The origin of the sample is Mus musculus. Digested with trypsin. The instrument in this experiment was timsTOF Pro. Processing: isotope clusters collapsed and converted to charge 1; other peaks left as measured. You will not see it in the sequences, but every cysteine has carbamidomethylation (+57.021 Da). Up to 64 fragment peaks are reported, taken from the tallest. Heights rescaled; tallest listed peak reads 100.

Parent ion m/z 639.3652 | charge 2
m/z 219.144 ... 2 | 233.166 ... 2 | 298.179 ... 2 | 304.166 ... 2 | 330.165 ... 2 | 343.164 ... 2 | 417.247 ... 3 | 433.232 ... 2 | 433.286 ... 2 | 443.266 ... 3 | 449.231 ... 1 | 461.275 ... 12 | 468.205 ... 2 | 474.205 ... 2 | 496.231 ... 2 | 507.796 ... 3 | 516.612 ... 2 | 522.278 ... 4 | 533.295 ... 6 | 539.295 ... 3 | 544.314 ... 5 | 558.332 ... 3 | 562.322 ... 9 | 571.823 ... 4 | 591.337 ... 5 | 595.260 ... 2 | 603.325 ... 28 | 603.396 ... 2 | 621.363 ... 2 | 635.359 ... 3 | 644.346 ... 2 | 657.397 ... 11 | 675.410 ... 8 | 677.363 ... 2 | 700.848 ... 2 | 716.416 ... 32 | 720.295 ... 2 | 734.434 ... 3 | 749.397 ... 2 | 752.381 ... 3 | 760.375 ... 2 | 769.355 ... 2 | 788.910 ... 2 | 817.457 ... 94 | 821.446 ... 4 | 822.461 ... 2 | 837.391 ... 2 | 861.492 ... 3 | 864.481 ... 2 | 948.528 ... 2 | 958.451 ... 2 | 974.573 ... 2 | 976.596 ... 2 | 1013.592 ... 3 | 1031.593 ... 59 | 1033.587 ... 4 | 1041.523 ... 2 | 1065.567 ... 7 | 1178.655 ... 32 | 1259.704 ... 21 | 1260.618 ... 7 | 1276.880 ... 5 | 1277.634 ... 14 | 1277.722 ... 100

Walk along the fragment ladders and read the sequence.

Precursor record: m/z 639.3652 | charge 2+ | neutral mass 1276.716 Da.

y ladder (C-terminus first), start = water + proton (19.018):
y2 304.166: +285.148 = a gap that fits E + R, or V + W (order open)
y3 417.247: +113.081 = L/I
y4 603.325: +186.078 = W
y5 716.416: +113.091 = L/I
y6 817.457: +101.041 = T
y? 1031.593: +214.136 = a gap that fits L/I + T (order open)
y? 1178.655: +147.062 = F
MH+ exceeds the last y ion by 99.07, corresponding to V

The b series goes from the N-terminus, and its starting value is a proton (1.007):
b? 461.275: +460.268 = residues left unassigned
b? 562.322: +101.047 = T
b? 675.410: +113.088 = L/I
b? 861.492: +186.082 = W
b? 974.573: +113.081 = L/I
From the final b ion to the full peptide (MH+, water subtracted): 285.14 = a gap that fits E + R, or V + W (order open)

Combined: VF<gap 214.136>TLWL<gap 285.148>. These steps give only the mass of each gap. Leu and Ile weigh the same, so both are written L.

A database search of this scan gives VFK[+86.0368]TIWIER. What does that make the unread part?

K[+86.0368] weighs 214.132, for the gap of 214.136.
ER weighs 285.144, for the gap of 285.148.
Its calculated mass is 1276.718 Da, and the precursor gives 1276.716.

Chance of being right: 90%
Annotated peaks: y2 = 304.166; y3 = 417.247; y4 = 603.325; y5 = 716.416; y6 = 817.457; y7 = 1031.593; y8 = 1178.655; b3 = 461.275; b4 = 562.322; b5 = 675.410; b6 = 861.492; b7 = 974.573; y7-H2O = 1013.592; b3-H2O = 443.266; b4-H2O = 544.314; b5-H2O = 657.397; a3 = 433.286; prec = 1277.722